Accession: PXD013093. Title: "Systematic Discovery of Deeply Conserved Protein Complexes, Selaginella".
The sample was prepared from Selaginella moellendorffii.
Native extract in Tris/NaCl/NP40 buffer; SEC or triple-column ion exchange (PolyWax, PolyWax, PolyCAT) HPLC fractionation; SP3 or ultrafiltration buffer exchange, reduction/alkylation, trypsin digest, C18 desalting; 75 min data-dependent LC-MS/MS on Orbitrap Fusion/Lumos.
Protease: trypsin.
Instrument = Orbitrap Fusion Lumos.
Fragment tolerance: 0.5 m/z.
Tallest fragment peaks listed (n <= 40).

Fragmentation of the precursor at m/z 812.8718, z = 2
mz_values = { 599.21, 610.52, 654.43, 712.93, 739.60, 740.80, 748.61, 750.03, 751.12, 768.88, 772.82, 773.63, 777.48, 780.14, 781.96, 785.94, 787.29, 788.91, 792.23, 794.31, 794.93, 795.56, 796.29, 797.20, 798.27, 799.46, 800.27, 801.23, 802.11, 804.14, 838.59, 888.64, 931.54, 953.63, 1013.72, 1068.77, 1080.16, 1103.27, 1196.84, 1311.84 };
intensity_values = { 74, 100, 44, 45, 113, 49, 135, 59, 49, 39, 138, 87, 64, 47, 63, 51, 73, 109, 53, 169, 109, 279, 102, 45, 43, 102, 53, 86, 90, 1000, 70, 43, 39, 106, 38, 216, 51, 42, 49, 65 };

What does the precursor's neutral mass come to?
Applying (m/z − 1.00728) × 2 yields 1623.729 Da.

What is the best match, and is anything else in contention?
EALDKDDVEYNGEK (99%)

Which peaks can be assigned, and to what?
y10 2+ (599.21); y5 (610.52); b6-H2O (654.43); y6 (739.60); y13 2+ (748.61); prec-H2O 2+ (804.14); y7 (838.59); y8 (953.63); y9 (1068.77); y10 (1196.84); y11 (1311.84)

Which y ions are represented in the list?
y5, y6, y7, y8, y9, y10, y11 and y13.

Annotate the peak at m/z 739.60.
What appears at m/z 739.60 is y6, namely the last 6 residues (EYNGEK), charge 1+.

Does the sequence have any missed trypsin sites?
1 missed: after K5.

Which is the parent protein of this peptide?
SOUL heme-binding protein (SELMODRAFT_439222, D8R2U7), residues 781 to 794 (shared; other genes: 1).